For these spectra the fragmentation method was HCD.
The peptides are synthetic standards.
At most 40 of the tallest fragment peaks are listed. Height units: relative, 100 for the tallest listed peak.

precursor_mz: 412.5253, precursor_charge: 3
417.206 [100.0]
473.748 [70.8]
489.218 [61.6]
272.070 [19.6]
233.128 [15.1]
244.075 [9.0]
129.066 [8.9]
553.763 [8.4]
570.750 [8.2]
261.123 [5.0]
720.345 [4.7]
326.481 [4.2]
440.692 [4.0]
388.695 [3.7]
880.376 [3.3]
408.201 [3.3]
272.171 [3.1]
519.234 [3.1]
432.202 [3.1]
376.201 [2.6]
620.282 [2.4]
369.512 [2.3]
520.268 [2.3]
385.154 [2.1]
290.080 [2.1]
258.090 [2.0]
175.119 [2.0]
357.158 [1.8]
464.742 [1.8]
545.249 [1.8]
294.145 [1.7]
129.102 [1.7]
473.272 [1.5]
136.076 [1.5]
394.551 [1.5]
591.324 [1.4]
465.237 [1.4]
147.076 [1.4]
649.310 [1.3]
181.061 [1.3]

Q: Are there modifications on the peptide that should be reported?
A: Yes: carbamidomethylation on C2 and carbamidomethylation on C8.

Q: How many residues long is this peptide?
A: The peptide is 10 residues long.

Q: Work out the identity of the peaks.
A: 175.119 [y1 +R], 272.171 [y2 +P], 432.202 [y3 +C[Carbamidomethyl]], 519.234 [y4 +S], 620.282 [y5 +T], 388.695 [y6(2+) +R], 417.206 [y7(2+) +G], 473.748 [y8(2+) +L], 553.763 [y9(2+) +C[Carbamidomethyl]], 369.512 [y9(3+)], 290.080 [b2 +EC[Carbamidomethyl]], 408.201 [y7-18(2+)], 464.742 [y8-18(2+)], 465.237 [y8-17(2+)], 545.249 [y9-17(2+)], 272.070 [b2-18], 385.154 [b3-18], 258.090 [int(C[Carbamidomethyl]P)]

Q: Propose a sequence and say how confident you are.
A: EC[Carbamidomethyl]LGRTSC[Carbamidomethyl]PR
Reliability: secure, 99%